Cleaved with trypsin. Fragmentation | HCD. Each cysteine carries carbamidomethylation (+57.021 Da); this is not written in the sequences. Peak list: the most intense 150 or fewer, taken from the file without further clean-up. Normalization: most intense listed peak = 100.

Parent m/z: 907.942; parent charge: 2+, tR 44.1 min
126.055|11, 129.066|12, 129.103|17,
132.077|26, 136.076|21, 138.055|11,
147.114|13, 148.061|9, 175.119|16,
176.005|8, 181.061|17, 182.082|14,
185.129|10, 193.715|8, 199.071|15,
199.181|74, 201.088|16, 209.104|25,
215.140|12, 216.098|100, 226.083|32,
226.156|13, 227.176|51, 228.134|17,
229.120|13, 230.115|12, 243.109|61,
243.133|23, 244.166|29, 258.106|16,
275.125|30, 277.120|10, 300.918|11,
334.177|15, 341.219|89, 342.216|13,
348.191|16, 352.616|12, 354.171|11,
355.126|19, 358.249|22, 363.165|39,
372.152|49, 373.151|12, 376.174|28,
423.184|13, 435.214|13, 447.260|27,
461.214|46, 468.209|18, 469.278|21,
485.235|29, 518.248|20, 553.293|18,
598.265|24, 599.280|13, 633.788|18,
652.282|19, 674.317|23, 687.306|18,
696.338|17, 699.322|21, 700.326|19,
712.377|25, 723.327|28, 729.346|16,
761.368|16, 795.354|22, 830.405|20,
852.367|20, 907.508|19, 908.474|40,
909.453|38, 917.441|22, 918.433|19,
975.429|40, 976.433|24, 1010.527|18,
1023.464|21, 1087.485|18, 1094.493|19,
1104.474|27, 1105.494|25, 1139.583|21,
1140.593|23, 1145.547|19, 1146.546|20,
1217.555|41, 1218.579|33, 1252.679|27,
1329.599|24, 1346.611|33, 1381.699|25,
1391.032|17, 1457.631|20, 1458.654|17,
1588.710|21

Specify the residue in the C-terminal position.
Tyrosine, symbol Y.

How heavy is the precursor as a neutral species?
Result 1813.869 Da; calc: (m/z − 1.00728) × 2.

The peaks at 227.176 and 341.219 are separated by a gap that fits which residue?
A difference of 114.043 is observed; it matches asparagine (N), residue mass 114.043.

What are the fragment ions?
m/z 182.082: y1 +Y
m/z 461.214: y4 +HAA
m/z 699.322: y6 +TH
m/z 975.429: y8 +FE
m/z 1104.474: y9 +E
m/z 1217.555: y10 +L
m/z 1346.611: y11 +E
m/z 1588.710: y13 +NQ
m/z 227.176: b2 +LL
m/z 341.219: b3 +N
m/z 469.278: b4 +Q
m/z 1457.631: y12-NH3
m/z 199.181: a2
m/z 372.152: NQE internal
m/z 376.174: THH internal
m/z 485.235: LNQE internal
m/z 136.076: imm. Y
m/z 373.151: NQE internal isotope
m/z 700.326: y6 isotope
m/z 976.433: y8 isotope

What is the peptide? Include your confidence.
LLNQELEFETHHAAY, 0.99

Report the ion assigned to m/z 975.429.
The peak at m/z 975.429 comes from y8, that is, the last 8 residues (FETHHAAY), charge 1+.